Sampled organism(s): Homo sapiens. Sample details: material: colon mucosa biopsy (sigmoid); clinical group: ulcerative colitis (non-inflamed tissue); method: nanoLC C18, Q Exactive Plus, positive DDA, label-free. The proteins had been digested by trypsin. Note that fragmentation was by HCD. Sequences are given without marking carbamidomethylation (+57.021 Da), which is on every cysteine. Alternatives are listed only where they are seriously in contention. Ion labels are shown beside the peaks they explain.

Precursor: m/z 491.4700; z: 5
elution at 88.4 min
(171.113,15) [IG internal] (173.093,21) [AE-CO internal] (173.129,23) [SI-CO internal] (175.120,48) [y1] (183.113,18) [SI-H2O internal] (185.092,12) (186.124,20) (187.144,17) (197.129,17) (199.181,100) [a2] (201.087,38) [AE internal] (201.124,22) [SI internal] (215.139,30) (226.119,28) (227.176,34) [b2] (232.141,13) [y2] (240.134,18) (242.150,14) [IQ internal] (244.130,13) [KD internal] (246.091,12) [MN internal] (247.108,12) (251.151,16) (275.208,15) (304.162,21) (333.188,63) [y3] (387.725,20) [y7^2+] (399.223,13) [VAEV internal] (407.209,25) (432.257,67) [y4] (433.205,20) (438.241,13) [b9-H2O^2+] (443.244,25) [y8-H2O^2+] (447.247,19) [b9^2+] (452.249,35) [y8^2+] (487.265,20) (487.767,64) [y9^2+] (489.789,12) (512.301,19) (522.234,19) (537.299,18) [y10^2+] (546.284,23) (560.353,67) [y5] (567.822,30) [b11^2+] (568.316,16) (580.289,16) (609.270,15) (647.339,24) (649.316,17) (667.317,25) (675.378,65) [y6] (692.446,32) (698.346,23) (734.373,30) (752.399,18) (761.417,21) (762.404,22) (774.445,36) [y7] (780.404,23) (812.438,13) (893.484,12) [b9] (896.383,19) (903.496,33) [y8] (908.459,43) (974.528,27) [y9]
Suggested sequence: IIGAKDHASIQMNVAEVDKVTGR selected as M+1, 0.85
Molecular formula: C104H178N32O34S; Explained intensity: 58%; Bonds covered: 13 of 22; Source protein: Small ribosomal subunit protein eS21 (RPS21, P63220); Position in protein: 23-45; Taxon: Homo sapiens; Stretches of unproven order: G3-S9, I10-Q11, M12-N13
Probable co-eluting peptide: ITLHITDASDMTR (3+, m/z 491.92): 215.14 is b2; 407.21 is y3; 522.23 is y4; 609.27 is y5; 896.38 is y8